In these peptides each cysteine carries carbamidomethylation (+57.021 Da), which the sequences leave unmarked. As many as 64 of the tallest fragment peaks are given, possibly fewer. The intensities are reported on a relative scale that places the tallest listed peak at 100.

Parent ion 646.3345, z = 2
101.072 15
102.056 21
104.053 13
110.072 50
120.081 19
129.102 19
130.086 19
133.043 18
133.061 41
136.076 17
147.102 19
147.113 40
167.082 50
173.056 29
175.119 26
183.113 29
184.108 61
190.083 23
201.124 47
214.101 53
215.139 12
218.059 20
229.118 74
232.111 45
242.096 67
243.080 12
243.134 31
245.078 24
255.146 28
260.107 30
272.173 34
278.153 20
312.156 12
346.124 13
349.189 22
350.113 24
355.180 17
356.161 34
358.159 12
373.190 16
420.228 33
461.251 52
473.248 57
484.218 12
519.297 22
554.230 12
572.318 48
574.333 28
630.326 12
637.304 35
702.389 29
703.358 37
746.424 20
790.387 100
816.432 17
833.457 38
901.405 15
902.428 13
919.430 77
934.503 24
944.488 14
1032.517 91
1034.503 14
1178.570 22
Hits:
  LDETSVQVAAMK (prob. 0.99)
Modified residues: none | Chemical formula: C54H94N14O20S | Monoisotopic mass: 1290.6490 Da | Error: +4.3 ppm | Bond coverage: 10 of 11 | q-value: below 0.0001 | Protein match: Dynein-1-beta heavy chain, flagellar inner arm I1 complex (DHC10, Q9MBF8)
Assignments: 229.118: b2; 201.124: a2; 147.113: y1; 833.457: y8; 420.228: y4; 934.503: y9; 1178.570: y11; 349.189: y3; 519.297: y5; 102.056: imm(E); 746.424: y7; 278.153: y2; 130.086: y1-NH3; 129.102: y1-H2O; 816.432: y8-NH3; 373.190: VAAM internal; 101.072: imm(Q); 104.053: imm(M); 346.124: DET internal; 630.326: y6-NH3; 358.159: b3

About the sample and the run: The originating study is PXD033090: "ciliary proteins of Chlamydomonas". The sample was sourced from Chlamydomonas reinhardtii. The study asks how different transition zone proteins control the protein composition of cilia in Chlamydomonas reinhardtii. Cilia were isolated from wild type and three transition zone mutants (tctn1, cep290, nphp4) and profiled by label-free proteomics. Sample details: strain: 21gr (CC-1690, mt+); genotype: wild type; material: cilia. Enzyme: trypsin. How were the spectra acquired? On Q Exactive HF, using HCD.